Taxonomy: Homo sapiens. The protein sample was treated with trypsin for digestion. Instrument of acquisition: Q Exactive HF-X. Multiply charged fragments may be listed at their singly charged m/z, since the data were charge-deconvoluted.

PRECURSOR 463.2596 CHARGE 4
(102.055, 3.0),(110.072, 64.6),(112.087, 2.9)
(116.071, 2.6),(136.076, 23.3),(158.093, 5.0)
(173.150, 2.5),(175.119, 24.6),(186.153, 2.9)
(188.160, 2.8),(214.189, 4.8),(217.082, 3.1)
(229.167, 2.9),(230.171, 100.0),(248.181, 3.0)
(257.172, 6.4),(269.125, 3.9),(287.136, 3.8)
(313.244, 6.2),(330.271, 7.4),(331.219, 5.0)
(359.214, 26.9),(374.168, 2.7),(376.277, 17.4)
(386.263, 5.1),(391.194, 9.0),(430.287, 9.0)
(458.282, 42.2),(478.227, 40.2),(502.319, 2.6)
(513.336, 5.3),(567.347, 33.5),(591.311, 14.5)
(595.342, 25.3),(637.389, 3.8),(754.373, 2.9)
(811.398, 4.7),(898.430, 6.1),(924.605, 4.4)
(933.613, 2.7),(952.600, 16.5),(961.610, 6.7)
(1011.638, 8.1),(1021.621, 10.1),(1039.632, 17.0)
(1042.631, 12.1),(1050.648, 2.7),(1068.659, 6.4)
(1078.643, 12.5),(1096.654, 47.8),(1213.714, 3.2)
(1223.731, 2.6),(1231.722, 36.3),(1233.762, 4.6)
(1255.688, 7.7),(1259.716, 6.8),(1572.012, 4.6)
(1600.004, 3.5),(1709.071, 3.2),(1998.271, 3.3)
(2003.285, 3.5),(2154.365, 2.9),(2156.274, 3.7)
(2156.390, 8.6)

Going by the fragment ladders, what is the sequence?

Precursor m/z = 463.2596, charge = 4+, neutral mass = 1849.009 Da.

Reading the y ions from the C-terminus, with water plus a proton (19.018) as the start:
y1 175.119: +156.101 = R
y3 391.194: +216.075 = a gap (could be D + T, or E + S, in either order)
y4 478.227: +87.033 = S
y5 591.311: +113.084 = L/I
y6 754.373: +163.062 = Y
y7 811.398: +57.025 = G
y8 898.430: +87.032 = S
y9 1255.688: +357.258 = K(+229.16)
Interval from the last y ion to the full peptide (MH+): 594.33 = an unread stretch

In the b series, reading runs from the N-terminus and begins at a proton (1.007):
b1 359.214: +358.207 = E with the terminal +229.16
b2 458.282: +99.068 = V
b3 595.342: +137.060 = H
b4 952.600: +357.258 = K(+229.16)
b5 1039.632: +87.032 = S
b6 1096.654: +57.022 = G
b7 1259.716: +163.062 = Y

These singly charged ions give only part of the sequence: [+229.1629]-EVHK[+229.1629]SGYLS[216.075]R. Mass does not tell L from I, so L stands for either.

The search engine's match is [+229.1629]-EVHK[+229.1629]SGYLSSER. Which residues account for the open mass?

216.075 = SE (calculated 216.075)
The peptide's calculated mass is 1849.010 Da.

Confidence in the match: 99%
Fragment ions: whole tag = 230.17, Imm-H = 110.07, b6 = 1096.65, b2 = 458.28, y4 = 478.23, a7 = 1231.72, a3 = 567.35, b1 = 359.21, b3 = 595.34, y1 = 175.12, Imm-Y = 136.08, b5 = 1039.63, b4 = 952.60, y5 = 591.31, b6-H2O = 1078.64, b5-H2O = 1021.62, y3 = 391.19, a2 = 430.29, a5 = 1011.64, y9 = 1255.69, b7 = 1259.72, a6 = 1068.66, y8 = 898.43, y1-NH3 = 158.09, a1 = 331.22, y7 = 811.40, a4 = 924.61, y2-NH3 = 287.14, int. SE = 217.08, Imm-E = 102.06, Imm-R-NH3 = 112.09, y6 = 754.37, y3-NH3 = 374.17, int. K[+229.1629]SG = 502.32